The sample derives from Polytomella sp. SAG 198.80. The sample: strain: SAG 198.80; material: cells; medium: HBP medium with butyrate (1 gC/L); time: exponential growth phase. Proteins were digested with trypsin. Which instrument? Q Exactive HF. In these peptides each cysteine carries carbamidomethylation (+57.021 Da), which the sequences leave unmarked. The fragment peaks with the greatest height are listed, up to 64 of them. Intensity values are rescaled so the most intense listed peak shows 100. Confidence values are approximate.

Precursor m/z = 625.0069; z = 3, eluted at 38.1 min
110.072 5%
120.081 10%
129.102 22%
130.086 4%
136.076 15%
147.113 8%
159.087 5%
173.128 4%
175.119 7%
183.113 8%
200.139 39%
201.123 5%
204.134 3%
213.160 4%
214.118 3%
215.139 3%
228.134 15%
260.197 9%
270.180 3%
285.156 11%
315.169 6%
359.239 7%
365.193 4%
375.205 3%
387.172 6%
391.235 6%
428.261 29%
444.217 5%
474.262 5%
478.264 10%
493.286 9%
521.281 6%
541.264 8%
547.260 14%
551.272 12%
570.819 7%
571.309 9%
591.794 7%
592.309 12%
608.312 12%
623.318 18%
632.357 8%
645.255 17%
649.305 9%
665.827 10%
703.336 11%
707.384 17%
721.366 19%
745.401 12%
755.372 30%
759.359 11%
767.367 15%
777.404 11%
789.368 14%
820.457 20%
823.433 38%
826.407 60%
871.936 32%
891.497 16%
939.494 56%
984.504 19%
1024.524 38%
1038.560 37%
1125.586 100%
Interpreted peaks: 110.072 (Imm-H), 129.102 (y1-H2O), 130.086 (y1-NH3), 136.076 (Imm-Y), 147.113 (y1), 200.139 (a2), 213.160 (int. VL), 214.118 (int. GVG), 228.134 (b2), 260.197 (y2), 270.180 (int. LGV), 285.156 (b3), 365.193 (int. GLGH), 391.235 (y3), 478.264 (y4), 592.309 (y5), 623.318 (y11-NH3^2+), 632.357 (b13-H2O^2+), 745.401 (y14^2+), 755.372 (y6), 823.433 (y16^2+), 826.407 (y7), 939.494 (y8), 1038.560 (y9), 1125.586 (y10)
Potential peptides: {"NLGVGLGHSVLAYNSMLK": "99%"}
PTMs: none
Elemental formula: C83H137N23O24S
Calculated monoisotopic mass: 1871.9928 Da
Error: +3.3 ppm
Backbone bonds with an ion: 13 of 17